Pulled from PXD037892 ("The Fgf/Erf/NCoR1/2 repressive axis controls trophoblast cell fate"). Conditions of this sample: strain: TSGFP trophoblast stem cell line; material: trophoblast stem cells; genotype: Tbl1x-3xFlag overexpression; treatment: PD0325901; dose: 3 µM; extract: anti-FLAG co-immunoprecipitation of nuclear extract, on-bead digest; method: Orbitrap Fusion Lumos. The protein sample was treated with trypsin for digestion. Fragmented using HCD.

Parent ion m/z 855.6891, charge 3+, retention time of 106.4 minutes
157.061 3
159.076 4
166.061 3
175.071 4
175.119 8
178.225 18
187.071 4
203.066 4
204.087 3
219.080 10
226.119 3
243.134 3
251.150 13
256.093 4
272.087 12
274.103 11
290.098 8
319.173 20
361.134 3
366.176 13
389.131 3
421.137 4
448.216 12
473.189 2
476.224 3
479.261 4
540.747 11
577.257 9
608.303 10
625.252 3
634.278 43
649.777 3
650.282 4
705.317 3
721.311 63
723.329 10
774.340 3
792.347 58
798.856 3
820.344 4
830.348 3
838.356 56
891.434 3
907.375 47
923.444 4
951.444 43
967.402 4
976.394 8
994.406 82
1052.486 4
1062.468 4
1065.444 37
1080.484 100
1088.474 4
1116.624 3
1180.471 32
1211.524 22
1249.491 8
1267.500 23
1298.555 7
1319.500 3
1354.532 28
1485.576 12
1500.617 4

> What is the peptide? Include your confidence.
IHDLEDDLEMSSDASDASGEEGSR (high)

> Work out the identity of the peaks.
175.12 → y1
319.17 → y3
448.22 → y4
577.26 → y5
634.28 → y6
721.31 → y7
792.35 → y8
907.38 → y9
994.41 → y10
1065.44 → y11
1180.47 → y12
1267.50 → y13
1354.53 → y14
1485.58 → y15
251.15 → b2
366.18 → b3
479.26 → b4
608.30 → b5
723.33 → b6
838.36 → b7
951.44 → b8
476.22 → b8 2+
1080.48 → b9
540.75 → b9 2+
1211.52 → b10
1298.56 → b11
649.78 → b11 2+
1500.62 → b13
774.34 → y8-H2O
976.39 → y10-H2O
1249.49 → y13-H2O
625.25 → y13-H2O 2+
705.32 → b6-H2O
820.34 → b7-H2O
1062.47 → b9-H2O
923.44 → a8
1052.49 → a9
157.06 → SS-H2O internal
159.08 → AS internal
175.07 → SS internal
187.07 → DA internal
203.07 → SD internal
219.08 → MS internal
243.13 → LE internal
256.09 → SDA-H2O internal
272.09 → SSD-H2O internal
274.10 → SDA internal
290.10 → SSD internal
361.13 → SSDA internal
389.13 → DASD internal
421.14 → MSSD internal
473.19 → DLED internal
650.28 → b11 2+ isotope